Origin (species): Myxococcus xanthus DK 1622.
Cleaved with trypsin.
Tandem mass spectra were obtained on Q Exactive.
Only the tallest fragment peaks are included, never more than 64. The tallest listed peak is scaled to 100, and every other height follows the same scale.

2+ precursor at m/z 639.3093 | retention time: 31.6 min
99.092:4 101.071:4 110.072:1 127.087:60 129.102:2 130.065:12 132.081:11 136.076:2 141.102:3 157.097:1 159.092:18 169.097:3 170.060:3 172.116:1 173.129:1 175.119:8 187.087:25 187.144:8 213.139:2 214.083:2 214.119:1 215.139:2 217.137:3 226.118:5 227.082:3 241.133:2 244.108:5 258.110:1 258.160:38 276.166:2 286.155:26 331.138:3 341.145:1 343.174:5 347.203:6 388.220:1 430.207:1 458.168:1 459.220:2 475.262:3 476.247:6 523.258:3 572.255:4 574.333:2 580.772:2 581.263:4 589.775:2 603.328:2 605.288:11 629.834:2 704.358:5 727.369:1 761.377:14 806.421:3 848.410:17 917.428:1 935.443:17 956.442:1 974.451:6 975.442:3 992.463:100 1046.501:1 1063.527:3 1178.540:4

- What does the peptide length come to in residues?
  Peptide length = 12 residues.

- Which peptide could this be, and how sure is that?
  VWGSSGVEEATR
Match confidence: 0.99

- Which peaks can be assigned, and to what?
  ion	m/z
int(GV-CO)	129.102
int(GV)	157.097
imm(W)	159.092
y1	175.119
int(WG)	244.108
a2	258.160
y2	276.166
b2	286.155
int(WGS)	331.138
b3	343.174
y3	347.203
b4	430.207
y4-NH3	459.220
y4	476.247
y11-H2O++	580.772
y11-NH3++	581.263
y11++	589.775
y5	605.288
y6	704.358
y7	761.377
y8	848.410
y9-H2O	917.428
y9	935.443
y10-H2O	974.451
y10-NH3	975.442
y10	992.463
y11	1178.540

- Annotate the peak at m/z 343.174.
  You are looking at b3 at m/z 343.174, which corresponds to the first 3 residues (VWG), charge 1+.

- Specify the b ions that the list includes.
  b2, b3 and b4.

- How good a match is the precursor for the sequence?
  -0.6 ppm, based on a calculated m/z of 639.3097.

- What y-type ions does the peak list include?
  y1, y2, y3, y4, y5, y6, y7, y8, y9, y10 and y11.